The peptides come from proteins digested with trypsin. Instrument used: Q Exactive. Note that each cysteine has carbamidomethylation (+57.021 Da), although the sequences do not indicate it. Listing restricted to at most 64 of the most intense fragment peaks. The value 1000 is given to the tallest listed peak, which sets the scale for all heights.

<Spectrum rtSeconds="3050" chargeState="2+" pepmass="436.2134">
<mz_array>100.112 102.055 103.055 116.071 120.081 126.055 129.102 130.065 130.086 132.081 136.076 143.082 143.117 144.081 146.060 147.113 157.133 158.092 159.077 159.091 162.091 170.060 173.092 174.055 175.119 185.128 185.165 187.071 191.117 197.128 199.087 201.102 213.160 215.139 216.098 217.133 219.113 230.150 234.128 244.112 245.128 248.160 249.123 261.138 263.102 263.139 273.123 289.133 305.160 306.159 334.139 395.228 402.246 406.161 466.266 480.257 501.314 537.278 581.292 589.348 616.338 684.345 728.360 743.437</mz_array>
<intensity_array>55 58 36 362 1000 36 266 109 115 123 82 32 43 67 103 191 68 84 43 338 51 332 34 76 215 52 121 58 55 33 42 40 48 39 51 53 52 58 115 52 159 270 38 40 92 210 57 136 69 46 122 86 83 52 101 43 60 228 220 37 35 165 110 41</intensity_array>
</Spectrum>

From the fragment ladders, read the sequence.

With a charge of 2+, the precursor at m/z 436.2134 amounts to 870.412 Da as a neutral molecule.

With water plus a proton (19.018) as the starting point, the y ladder from the C-terminus reads:
y1 147.113: +128.095 = K
y2 248.160: +101.047 = T
y3 395.228: +147.068 = F
y4 466.266: +71.038 = A
y5 581.292: +115.026 = D
y6 728.360: +147.068 = F
Taking the last y ion from MH+ leaves 143.06 = T with the terminal +42.01

The peptide in the match is [+42.0106]-TFDAFTK, at 870.412 Da by calculation.

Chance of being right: 0.99
Identified fragments:
mz,ion
120.081,imm. F
116.071,a1
248.160,y2
129.102,y1-H2O
581.292,y5
263.139,a2
147.113,y1
334.139,internal FDA
130.086,y1-NH3
728.360,y6
466.266,y4
395.228,y3
230.150,y2-H2O
273.123,b2-H2O
406.161,b3